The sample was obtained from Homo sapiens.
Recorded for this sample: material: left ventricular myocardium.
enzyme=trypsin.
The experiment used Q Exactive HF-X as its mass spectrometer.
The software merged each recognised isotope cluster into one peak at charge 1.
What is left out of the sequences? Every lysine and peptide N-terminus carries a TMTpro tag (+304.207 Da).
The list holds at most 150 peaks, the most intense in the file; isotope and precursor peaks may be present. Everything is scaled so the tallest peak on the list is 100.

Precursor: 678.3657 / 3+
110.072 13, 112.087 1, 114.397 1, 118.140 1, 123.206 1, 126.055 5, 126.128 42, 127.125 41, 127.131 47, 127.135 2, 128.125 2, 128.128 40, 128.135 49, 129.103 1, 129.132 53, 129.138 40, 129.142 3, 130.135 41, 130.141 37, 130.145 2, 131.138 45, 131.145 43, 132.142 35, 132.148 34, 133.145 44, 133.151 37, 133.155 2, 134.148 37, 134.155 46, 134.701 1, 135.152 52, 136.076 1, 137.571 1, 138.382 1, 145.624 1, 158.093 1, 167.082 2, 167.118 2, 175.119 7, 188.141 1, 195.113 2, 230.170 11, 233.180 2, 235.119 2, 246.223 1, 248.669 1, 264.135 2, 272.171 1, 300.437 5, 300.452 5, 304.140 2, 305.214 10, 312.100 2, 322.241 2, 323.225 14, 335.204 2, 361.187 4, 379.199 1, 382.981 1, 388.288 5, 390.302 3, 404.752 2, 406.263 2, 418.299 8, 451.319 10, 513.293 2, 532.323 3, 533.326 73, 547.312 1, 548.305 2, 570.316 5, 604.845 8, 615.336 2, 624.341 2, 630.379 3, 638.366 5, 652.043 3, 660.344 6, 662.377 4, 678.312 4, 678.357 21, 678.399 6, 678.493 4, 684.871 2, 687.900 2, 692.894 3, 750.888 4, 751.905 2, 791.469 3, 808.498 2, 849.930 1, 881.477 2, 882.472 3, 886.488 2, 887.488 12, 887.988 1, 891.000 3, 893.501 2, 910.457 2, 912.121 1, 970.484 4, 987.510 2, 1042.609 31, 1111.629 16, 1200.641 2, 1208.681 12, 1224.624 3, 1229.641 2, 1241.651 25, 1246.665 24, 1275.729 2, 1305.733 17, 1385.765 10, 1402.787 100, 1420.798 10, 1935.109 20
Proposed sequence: LDPPPS(+79.97)PHSNRK - very strong
Chemical formula: C74[13C]14H144N21[15N]4O27P
Monoisotopic mass: 2032.0752 Da
Precursor mass error: +0.0 ppm
Backbone bonds with an ion: 6 of 11
Source protein: Arf-GAP with GTPase, ANK repeat and PH domain-containing protein 3 (AGAP3, Q96P47)
Organism: Homo sapiens
Observed mass: 2032.075 Da
Residues whose order the peaks leave open: P4-S6, P7-H8, S9-R11
Labelled peaks: imm(H) (110.072), imm(R-NH3) (112.087), reporter ion (126.128), reporter ion (127.125), reporter ion (127.131), reporter ion (127.135), reporter ion (128.125), reporter ion (128.128), reporter ion (128.135), reporter ion (129.132), reporter ion (129.138), reporter ion (129.142), reporter ion (130.135), reporter ion (130.141), reporter ion (130.145), reporter ion (131.138), reporter ion (131.145), reporter ion (132.142), reporter ion (132.148), reporter ion (133.145), reporter ion (133.151), reporter ion (133.155), reporter ion (134.148), reporter ion (134.155), reporter ion (135.152), int. PP-CO (167.118), int. PP (195.113), int. PH (235.119), whole tag (305.214), a1 (390.302), y4^2 (404.752), b1 (418.299), y1 (451.319), y6-NH3^2 (513.293), b2 (533.326), y8-H3PO4^2 (604.845), b3 (630.379), y10^2 (750.888), y4-NH3 (791.469), y4 (808.498), b6-H3PO4 (893.501), y6 (1042.609), y7-H3PO4 (1111.629), y8-H3PO4 (1208.681), y9-H3PO4 (1305.733), y10-H3PO4 (1402.787)